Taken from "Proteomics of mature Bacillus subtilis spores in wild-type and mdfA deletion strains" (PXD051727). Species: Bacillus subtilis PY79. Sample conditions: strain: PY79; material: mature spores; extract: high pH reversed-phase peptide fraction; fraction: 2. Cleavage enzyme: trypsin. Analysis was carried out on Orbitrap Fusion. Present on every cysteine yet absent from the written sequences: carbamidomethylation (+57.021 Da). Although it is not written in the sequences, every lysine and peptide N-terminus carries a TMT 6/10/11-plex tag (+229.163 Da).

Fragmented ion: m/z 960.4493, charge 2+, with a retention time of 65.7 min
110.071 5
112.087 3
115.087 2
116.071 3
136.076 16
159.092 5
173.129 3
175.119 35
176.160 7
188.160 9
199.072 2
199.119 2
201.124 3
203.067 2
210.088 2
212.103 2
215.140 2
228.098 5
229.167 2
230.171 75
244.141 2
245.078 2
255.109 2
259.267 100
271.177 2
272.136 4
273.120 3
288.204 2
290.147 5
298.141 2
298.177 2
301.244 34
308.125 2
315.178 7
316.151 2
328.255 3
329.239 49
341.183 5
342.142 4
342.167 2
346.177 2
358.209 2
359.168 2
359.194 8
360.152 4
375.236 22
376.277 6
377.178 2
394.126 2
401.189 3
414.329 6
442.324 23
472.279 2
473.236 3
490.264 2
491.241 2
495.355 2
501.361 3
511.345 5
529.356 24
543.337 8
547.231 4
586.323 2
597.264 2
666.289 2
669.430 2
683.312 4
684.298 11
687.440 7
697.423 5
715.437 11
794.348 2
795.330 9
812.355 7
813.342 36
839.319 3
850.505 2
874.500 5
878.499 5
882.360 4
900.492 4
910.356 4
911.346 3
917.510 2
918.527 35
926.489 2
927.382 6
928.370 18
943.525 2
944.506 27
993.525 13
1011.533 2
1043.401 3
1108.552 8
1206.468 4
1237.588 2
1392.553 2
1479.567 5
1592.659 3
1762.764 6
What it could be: {"VISWYDNESGYSN[+0.9840]R": "tentative", "VISWYDN[+0.9840]ESGYSNR": "tentative"}
Observed mass: 1918.884 Da
Peak assignments, taking the likeliest candidate:
| m/z | ion |
|---|---|
| 230.17 | cleaved tag |
| 329.24 | b1 |
| 813.34 | y7 |
| 175.12 | y1 |
| 301.24 | a1 |
| 529.36 | b3 |
| 442.32 | b2 |
| 136.08 | Y immonium |
| 993.53 | b6 |
| 684.30 | y6 |
| 715.44 | b4 |
| 795.33 | y7-H2O |
| 687.44 | a4 |
| 927.38 | y8 |
| 414.33 | a2 |
| 511.35 | b3-H2O |
| 697.42 | b4-H2O |
| 159.09 | W immonium |
| 878.50 | b5 |
| 290.15 | y2 |
| 272.14 | y2-H2O |
| 360.15 | y3-NH3 |
| 910.36 | y8-NH3 |
| 112.09 | R-NH3 immonium |
| 273.12 | y2-NH3 |
| 501.36 | a3 |
| 597.26 | y5 |
| 666.29 | y6-H2O |
| 359.17 | y3-H2O |
| 308.13 | internal SGY |
| 377.18 | y3 |
| 850.51 | a5 |